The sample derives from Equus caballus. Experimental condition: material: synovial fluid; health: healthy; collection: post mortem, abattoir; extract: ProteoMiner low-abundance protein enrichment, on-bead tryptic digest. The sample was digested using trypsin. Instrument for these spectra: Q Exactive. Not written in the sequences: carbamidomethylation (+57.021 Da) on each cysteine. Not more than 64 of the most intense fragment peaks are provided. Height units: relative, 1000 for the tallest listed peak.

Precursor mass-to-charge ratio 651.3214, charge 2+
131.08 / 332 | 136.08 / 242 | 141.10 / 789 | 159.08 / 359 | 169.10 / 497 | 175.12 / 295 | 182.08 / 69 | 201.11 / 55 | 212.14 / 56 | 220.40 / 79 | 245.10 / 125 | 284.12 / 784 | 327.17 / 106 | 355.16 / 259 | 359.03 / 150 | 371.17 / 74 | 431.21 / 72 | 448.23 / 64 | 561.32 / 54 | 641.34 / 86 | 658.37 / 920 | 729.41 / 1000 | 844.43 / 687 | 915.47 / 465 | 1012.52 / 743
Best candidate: SAMPADAPLCLR
P(correct): 0.99
Mods: only the fixed ones
Calculated monoisotopic mass: 1300.6268 Da
Error: +1.1 ppm
Explained intensity: 89%
Backbone bonds with an ion: 9 of 11
Protein match: Fibromodulin (FMOD, A2Q126)
Protein positions: 358-369
Species: Equus caballus
Measured neutral mass: 1300.628 Da
Order not shown by the fragments: S1-A2, C10-L11
Fragment matches: 131.08: a2, 141.10: int(PA-CO), 159.08: b2, 169.10: int(PA), 175.12: y1, 284.12: int(PAD), 355.16: int(PADA), 371.17: int(PLC), 431.21: y3-NH3, 448.23: y3, 561.32: y4, 641.34: y5-NH3, 658.37: y5, 729.41: y6, 844.43: y7, 915.47: y8, 1012.52: y9